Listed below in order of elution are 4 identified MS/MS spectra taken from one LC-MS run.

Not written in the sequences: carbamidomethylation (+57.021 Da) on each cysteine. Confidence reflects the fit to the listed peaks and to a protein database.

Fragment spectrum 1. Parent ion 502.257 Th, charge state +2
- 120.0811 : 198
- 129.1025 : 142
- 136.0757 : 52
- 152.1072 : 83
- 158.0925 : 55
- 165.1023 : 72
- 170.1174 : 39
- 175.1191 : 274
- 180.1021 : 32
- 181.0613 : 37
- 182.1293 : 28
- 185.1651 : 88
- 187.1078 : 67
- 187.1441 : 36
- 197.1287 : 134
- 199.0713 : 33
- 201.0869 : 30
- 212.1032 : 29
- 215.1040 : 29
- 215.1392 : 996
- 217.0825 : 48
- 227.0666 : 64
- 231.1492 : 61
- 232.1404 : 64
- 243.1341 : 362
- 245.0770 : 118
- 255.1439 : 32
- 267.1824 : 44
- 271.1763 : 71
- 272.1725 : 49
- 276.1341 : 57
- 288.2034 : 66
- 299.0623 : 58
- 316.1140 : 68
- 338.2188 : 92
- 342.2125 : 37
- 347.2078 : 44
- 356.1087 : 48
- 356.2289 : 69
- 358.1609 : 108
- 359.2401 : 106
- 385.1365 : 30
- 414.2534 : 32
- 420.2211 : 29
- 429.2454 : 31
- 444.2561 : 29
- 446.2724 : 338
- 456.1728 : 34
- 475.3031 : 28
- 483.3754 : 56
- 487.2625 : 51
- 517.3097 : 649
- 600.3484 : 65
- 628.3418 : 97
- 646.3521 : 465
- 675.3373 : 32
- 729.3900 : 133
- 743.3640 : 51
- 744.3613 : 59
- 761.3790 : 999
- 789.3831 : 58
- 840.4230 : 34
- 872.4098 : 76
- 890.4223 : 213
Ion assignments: 175.1191 y1 +R; 288.2034 y2 +L; 359.2401 y3 +A; 446.2724 y4 +S; 517.3097 y5 +A; 646.3521 y6 +E; 761.3790 y7 +D; 890.4223 y8 +E; 243.1341 b2 +LE; 358.1609 b3 +D; 158.0925 y1-NH3; 271.1763 y2-NH3; 342.2125 y3-NH3; 429.2454 y4-NH3; 628.3418 y6-H2O; 743.3640 y7-H2O; 872.4098 y8-H2O; 215.1392 a2; 201.0869 EA internal; 217.0825 ED-CO internal; 227.0666 ED-H2O internal; 245.0770 ED internal; 316.1140 DEA internal
Assignment: LEDEASALR (0.99)
Formula: C41H70N12O17
Theoretical neutral mass: 1002.4982 Da
Species: Homo sapiens

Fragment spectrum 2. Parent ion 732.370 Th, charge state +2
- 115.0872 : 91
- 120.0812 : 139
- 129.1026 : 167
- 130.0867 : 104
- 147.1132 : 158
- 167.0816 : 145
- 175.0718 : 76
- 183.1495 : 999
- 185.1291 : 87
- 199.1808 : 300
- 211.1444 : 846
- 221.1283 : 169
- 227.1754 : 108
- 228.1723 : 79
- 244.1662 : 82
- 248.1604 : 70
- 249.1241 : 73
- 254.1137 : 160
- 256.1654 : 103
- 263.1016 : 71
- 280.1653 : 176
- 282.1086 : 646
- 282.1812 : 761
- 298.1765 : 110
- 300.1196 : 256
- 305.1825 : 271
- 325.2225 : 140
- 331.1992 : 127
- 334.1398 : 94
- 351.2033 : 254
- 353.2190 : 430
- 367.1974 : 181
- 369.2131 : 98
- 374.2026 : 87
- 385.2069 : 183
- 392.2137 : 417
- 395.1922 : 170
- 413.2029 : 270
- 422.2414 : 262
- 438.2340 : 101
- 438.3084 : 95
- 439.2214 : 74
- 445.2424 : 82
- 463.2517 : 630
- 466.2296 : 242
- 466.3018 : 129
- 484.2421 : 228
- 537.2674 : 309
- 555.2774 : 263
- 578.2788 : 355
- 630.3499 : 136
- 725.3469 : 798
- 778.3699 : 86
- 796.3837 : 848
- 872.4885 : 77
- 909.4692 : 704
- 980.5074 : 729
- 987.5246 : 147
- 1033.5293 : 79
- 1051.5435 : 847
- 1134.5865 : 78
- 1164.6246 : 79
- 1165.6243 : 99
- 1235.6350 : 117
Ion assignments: 147.1132 y1 +K; 248.1604 y2 +T; 305.1825 y3 +G; 392.2137 y4 +S; 463.2517 y5 +A; 578.2788 y6 +D; 725.3469 y7 +F; 796.3837 y8 +A; 909.4692 y9 +L; 980.5074 y10 +A; 1051.5435 y11 +A; 1164.6246 y12 +L; 300.1196 b3 +DSP; 413.2029 b4 +L; 484.2421 b5 +A; 555.2774 b6 +A; 129.1026 y1-H2O; 130.0867 y1-NH3; 374.2026 y4-H2O; 445.2424 y5-H2O; 778.3699 y8-H2O; 1033.5293 y11-H2O; 282.1086 b3-H2O; 395.1922 b4-H2O; 466.2296 b5-H2O; 537.2674 b6-H2O; 175.0718 a2; 385.2069 a4; 183.1495 PL-CO internal; 185.1291 LA internal; 211.1444 PL internal; 256.1654 LAA internal; 263.1016 FD internal; 280.1653 SPL-H2O internal; 282.1812 PLA internal; 298.1765 SPL internal; 334.1398 AFD internal; 353.2190 PLAA internal; 369.2131 SPLA internal; 466.3018 PLAAL internal; 120.0812 Imm-F; 1165.6243 y12 iso1
Assignment: DSPLAALAFDASGTK (0.99)
Formula: C64H102N16O23
Theoretical neutral mass: 1462.7304 Da
Species: Homo sapiens

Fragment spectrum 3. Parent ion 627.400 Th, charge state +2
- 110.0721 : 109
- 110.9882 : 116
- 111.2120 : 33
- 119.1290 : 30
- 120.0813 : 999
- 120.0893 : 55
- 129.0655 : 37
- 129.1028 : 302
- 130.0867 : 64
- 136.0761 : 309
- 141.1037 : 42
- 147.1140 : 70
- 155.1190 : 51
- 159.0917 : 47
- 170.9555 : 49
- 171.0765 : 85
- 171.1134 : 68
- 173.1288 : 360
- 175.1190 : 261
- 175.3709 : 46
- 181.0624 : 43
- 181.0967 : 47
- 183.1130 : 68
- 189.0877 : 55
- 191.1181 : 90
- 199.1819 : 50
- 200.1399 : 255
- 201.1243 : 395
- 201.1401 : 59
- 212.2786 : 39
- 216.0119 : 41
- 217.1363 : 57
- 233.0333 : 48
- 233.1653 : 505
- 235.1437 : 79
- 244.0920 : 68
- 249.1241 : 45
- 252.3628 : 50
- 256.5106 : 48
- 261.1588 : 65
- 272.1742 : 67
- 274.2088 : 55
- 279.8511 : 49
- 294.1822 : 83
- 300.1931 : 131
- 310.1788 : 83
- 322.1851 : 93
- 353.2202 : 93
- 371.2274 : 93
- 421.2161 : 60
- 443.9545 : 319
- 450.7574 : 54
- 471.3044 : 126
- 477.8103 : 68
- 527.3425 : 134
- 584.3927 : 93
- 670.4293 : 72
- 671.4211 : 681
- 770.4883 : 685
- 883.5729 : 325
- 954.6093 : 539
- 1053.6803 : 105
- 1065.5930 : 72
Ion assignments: 175.1190 y1 +R; 272.1742 y2 +P; 471.3044 y4 +KA; 584.3927 y5 +L; 671.4211 y6 +S; 770.4883 y7 +V; 883.5729 y8 +I; 954.6093 y9 +A; 477.8103 y9^2; 1053.6803 y10 +V; 527.3425 y10^2; 201.1243 b2 +SL; 300.1931 b3 +V; 371.2274 b4 +A; 183.1130 b2-H2O; 353.2202 b4-H2O; 173.1288 a2; 171.1134 VA internal; 200.1399 KA internal
Assignment: SLVAIVSLKAPR (0.99)
Formula: C57H104N16O15
Theoretical neutral mass: 1252.7867 Da
Species: Homo sapiens

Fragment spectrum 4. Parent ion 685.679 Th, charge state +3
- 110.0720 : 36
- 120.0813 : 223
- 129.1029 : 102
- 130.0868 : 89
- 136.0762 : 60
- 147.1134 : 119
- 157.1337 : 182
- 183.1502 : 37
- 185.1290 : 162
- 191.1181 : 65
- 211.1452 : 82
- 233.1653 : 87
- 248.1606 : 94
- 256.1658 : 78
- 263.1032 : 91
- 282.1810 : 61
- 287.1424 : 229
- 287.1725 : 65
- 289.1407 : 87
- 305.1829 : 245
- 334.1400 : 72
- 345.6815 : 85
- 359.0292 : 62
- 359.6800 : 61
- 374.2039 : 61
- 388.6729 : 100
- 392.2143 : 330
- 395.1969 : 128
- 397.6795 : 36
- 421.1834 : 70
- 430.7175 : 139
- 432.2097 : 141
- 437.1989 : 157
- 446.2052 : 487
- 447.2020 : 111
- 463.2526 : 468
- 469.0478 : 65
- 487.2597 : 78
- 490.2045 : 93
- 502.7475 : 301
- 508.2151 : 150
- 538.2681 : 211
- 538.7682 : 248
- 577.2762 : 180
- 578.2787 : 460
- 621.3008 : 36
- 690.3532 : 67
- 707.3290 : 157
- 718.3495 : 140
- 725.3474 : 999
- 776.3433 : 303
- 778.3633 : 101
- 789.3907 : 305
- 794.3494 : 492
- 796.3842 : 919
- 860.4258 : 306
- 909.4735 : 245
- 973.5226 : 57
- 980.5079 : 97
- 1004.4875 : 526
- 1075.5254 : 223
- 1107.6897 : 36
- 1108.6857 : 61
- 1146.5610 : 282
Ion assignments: 147.1134 y1 +K; 248.1606 y2 +T; 305.1829 y3 +G; 392.2143 y4 +S; 463.2526 y5 +A; 578.2787 y6 +D; 725.3474 y7 +F; 796.3842 y8 +A; 909.4735 y9 +L; 980.5079 y10 +A; 287.1424 b2 +(+42.01)-MI; 794.3494 b7; 397.6795 b7^2; 446.2052 b8^2 +P; 1004.4875 b9 +L; 502.7475 b9^2; 1075.5254 b10 +A; 538.2681 b10^2; 1146.5610 b11 +A; 129.1029 y1-H2O; 130.0868 y1-NH3; 287.1725 y3-H2O; 374.2039 y4-H2O; 776.3433 b7-H2O; 388.6729 b7-H2O^2; 437.1989 b8-H2O^2; 157.1337 LA-CO internal; 183.1502 IP-CO internal; 185.1290 LA internal; 211.1452 IP internal; 256.1658 LAA internal; 263.1032 FD internal; 282.1810 IPA internal; 334.1400 AFD internal; 421.1834 PAHD internal; 508.2151 PAHDS internal; 110.0720 Imm-H; 120.0813 Imm-F; 538.7682 b10^2 iso1
Assignment: (+42.01)-MIPAHDSPLAALAFDASGTK (0.99)
Formula: C91H143N23O29S
Theoretical neutral mass: 2054.0143 Da
Species: Homo sapiens

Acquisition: organism=Homo sapiens. Spectra were acquired by HCD fragmentation.